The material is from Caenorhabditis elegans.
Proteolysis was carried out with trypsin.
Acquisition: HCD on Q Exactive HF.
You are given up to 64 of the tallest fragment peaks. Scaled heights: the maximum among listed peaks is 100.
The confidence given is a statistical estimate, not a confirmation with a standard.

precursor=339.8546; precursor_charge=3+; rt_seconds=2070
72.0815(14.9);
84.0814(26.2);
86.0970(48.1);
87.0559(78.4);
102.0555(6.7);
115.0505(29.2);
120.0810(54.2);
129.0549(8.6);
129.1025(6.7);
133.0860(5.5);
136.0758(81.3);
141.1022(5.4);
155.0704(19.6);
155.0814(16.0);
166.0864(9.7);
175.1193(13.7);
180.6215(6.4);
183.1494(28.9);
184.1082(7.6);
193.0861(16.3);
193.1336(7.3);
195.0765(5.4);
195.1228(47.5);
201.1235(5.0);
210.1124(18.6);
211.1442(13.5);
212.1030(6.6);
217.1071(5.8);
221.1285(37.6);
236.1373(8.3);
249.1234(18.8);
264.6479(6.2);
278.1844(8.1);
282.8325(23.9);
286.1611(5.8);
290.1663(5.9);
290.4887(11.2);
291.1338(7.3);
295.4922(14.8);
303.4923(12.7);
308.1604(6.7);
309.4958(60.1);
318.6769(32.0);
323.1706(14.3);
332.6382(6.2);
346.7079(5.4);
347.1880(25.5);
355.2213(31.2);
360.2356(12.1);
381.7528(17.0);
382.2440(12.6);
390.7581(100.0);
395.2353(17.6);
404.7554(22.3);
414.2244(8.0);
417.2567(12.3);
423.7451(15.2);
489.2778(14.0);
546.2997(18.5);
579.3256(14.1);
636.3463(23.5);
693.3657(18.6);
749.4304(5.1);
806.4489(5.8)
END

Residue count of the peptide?
Length: 7 residues.

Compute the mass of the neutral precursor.
First m/z − 1.00728, then × 3: 1016.542 Da.

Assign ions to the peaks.
86.10 (immonium L/I), 87.06 (a_1), 102.06 (immonium E), 120.08 (immonium F), 175.12 (y_1), 184.11 (a_2), 195.08 (b_2-NH3), 212.10 (b_2), 264.65 (y_3-H2O^2+), 308.16 (b_3-NH3), 347.19 (y_4^2+), 417.26 (y_2), 546.30 (y_3), 693.37 (y_4), 806.45 (y_5)

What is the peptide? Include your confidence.
NPLFEK[GG]R (prob. 0.99)

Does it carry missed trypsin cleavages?
No.

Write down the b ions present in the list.
b2.

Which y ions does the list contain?
y1, y2, y3, y4 and y5.